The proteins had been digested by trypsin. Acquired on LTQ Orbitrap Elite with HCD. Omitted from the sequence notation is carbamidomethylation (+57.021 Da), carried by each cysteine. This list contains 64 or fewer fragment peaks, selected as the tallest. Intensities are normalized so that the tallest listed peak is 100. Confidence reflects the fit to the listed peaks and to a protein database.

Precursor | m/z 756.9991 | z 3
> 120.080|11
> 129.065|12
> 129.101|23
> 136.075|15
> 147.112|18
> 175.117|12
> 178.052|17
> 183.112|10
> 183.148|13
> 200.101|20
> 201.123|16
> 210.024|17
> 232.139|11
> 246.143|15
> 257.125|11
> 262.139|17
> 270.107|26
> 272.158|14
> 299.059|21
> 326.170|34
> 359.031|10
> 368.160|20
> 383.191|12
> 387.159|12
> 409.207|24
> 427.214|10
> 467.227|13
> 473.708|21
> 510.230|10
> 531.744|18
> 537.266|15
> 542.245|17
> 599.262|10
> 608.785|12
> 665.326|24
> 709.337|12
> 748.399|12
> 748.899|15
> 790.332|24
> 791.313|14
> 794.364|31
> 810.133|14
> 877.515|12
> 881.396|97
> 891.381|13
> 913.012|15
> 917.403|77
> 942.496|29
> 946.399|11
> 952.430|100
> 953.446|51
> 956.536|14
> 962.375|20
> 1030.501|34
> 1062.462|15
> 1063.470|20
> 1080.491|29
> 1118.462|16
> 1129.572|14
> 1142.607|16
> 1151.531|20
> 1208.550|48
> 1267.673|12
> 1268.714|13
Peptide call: GDPLDTDTM[+15.9949]VGAQASEQQFDK
Match confidence: 99%
Competing matches: nothing close
Chemical formula: C93H145N25O39S
Calculated monoisotopic mass: 2267.9852 Da
Explained intensity: 50%
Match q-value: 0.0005
Precursor neutral mass: 2267.975 Da
Ion assignments:
Imm-F	120.080
int(GA)	129.065
y1-H2O	129.101
y1	147.112
int(AQ)	200.101
int(QQ)	257.125
y2	262.139
b3	270.107
int(DPL)	326.170
b4	383.191
y3	409.207
int(PLDT)	427.214
y9-H2O++	531.744
y4	537.266
int(PLDTD)	542.245
b6	599.262
y5	665.326
y6	794.364
y7	881.396
y8	952.430
b9	962.375
y9-NH3	1063.470
y9	1080.491
b11	1118.462
y10	1151.531
y11	1208.550